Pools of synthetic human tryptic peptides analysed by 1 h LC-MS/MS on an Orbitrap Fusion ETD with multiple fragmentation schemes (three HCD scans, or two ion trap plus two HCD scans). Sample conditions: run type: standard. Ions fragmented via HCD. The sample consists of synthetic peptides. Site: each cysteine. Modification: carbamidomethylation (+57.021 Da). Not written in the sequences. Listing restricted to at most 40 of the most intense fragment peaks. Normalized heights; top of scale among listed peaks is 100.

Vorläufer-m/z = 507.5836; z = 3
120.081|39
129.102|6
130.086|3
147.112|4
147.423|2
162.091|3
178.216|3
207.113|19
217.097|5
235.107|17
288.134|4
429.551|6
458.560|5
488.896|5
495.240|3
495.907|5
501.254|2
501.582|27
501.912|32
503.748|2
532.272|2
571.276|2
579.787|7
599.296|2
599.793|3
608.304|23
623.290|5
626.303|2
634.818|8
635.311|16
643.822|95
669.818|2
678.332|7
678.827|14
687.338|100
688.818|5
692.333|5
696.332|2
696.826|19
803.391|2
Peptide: FSAGPGCRRPSSNK (0.90)
Modified residues: only the fixed ones
Elemental formula: C62H101N23O20S
Theoretical neutral mass: 1519.7314 Da
Bonds covered: 6 of 13
Residues whose order the peaks leave open: P5-R9, P10-N13
Marked peaks:
147.112  y1
532.272  y5
579.787  y10(2+)
608.304  y11(2+)
643.822  y12(2+)
429.551  y12(3+)
687.338  y13(2+)
458.560  y13(3+)
235.107  b2
495.240  b9(2+)
129.102  y1-18
130.086  y1-17
571.276  y10-17(2+)
599.296  y11-18(2+)
599.793  y11-17(2+)
634.818  y12-18(2+)
635.311  y12-17(2+)
678.332  y13-18(2+)
217.097  b2-18
288.134  b3-18
207.113  a2
501.582  p-18(3+)
501.912  p-17(3+)
120.081  imm(F)